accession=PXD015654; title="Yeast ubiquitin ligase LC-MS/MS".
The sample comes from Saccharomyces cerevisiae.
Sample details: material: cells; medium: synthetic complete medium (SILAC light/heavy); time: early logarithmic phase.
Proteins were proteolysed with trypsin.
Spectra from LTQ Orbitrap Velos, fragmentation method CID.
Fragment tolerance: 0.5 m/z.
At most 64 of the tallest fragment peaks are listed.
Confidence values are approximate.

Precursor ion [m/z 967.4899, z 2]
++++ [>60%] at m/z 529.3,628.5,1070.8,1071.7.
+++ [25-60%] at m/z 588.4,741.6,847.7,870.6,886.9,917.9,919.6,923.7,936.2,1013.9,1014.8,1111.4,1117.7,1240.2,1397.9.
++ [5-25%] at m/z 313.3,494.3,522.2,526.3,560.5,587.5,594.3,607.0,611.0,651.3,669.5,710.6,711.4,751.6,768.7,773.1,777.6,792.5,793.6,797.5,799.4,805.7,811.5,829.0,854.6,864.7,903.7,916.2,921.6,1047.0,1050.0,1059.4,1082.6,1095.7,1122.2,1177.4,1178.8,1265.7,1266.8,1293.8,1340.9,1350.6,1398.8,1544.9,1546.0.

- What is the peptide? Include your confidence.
  FELFGGNVISELVSC[Carbamidomethyl]EK[Label:13C(6)], 0.99

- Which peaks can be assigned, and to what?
  y4 529.3; b5 594.3; y5 628.5; b6 651.3; y6 741.6; y14(2+) 773.1; b8-NH3 847.7; b8 864.7; y7 870.6; y9 1070.8; y9 M+1 1071.7; y11-NH3 1266.8; y12 1340.9; y13 1397.9; y13 M+1 1398.8; y14 1544.9

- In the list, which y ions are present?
  y4, y5, y6, y7, y9, y12, y13 and y14.

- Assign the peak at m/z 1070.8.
  The ion y9 gives the peak at m/z 1070.8; it corresponds to the last 9 residues (ISELVSCEK), charge 1+.

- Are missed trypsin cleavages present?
  No, none.